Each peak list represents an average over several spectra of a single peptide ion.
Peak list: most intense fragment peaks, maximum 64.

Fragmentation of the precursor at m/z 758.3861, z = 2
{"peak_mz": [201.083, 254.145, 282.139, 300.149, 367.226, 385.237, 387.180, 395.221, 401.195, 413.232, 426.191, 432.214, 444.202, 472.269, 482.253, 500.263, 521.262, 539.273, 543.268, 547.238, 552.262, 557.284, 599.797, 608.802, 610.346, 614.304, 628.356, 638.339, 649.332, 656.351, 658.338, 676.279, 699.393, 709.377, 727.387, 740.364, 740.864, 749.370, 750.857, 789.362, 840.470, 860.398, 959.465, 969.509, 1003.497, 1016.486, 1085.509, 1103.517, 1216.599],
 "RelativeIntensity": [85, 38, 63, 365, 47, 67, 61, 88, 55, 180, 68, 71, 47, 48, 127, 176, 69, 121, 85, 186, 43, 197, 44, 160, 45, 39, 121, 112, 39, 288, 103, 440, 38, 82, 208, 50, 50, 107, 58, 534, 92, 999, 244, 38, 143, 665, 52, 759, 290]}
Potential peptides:
  EAVLSGVALEDEQR, 99%
Modified residues: none | Chemical formula: C63H106N18O25 | Monoisotopic mass: 1514.7577 Da | Cleavages seen: 10 of 13 | Order not fixed by the main ion series: E1-A2, E12-R14
Interpreted peaks:
m/z 432.214: y3
m/z 547.238: y4
m/z 676.279: y5
m/z 789.362: y6
m/z 860.398: y7
m/z 959.465: y8
m/z 1016.486: y9
m/z 1103.517: y10
m/z 552.262: y10²⁺
m/z 1216.599: y11
m/z 608.802: y11²⁺
m/z 658.338: y12²⁺
m/z 201.083: b2
m/z 300.149: b3
m/z 413.232: b4
m/z 500.263: b5
m/z 557.284: b6
m/z 656.351: b7
m/z 727.387: b8
m/z 840.470: b9
m/z 969.509: b10
m/z 1085.509: y10-H2O
m/z 599.797: y11-H2O²⁺
m/z 649.332: y12-H2O²⁺
m/z 282.139: b3-H2O
m/z 395.221: b4-H2O
m/z 482.253: b5-H2O
m/z 539.273: b6-H2O
m/z 638.339: b7-H2O
m/z 709.377: b8-H2O
m/z 385.237: a4
m/z 472.269: a5
m/z 628.356: a7
m/z 699.393: a8
m/z 749.370: precursor-H2O²⁺

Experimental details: The specimen is from Zea mays. The peptide ions were fragmented by CID.